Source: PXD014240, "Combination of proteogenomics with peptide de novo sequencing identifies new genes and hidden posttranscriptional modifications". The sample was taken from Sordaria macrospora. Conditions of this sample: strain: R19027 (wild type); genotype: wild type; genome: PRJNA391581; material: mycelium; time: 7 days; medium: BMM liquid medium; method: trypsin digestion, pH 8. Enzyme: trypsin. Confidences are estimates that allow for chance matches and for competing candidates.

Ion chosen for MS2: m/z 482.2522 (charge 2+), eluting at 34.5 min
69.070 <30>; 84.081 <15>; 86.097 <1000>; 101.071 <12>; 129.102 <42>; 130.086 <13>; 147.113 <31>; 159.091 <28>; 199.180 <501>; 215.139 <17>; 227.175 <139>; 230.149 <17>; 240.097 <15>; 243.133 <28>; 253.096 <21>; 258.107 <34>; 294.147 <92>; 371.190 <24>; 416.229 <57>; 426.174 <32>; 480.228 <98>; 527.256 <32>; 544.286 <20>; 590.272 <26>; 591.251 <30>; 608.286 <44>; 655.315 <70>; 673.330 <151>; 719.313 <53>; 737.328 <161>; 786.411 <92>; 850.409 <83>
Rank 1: ILEQWM(ox)K (prob. 95%)
PTMs: oxidation on M6 | Calculated mass: 962.4895 Da | Precursor mass error: +0.3 ppm | Share of listed intensity explained: 93% | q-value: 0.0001
Peaks accounted for: 147.113 is y1 | 294.147 is y2 | 480.228 is y3 | 608.286 is y4 | 737.328 is y5 | 850.409 is y6 | 227.175 is b2 | 129.102 is y1-H2O | 130.086 is y1-NH3 | 230.149 is y2-CH4SO | 416.229 is y3-CH4SO | 544.286 is y4-CH4SO | 590.272 is y4-H2O | 673.330 is y5-CH4SO | 719.313 is y5-H2O | 786.411 is y6-CH4SO | 199.180 is a2 | 215.139 is int LE-CO | 240.097 is int EQ-H2O | 243.133 is int LE | 258.107 is int EQ | 371.190 is int LEQ | 84.081 is imm K-NH3 | 86.097 is imm L/I | 101.071 is imm Q | 159.091 is imm W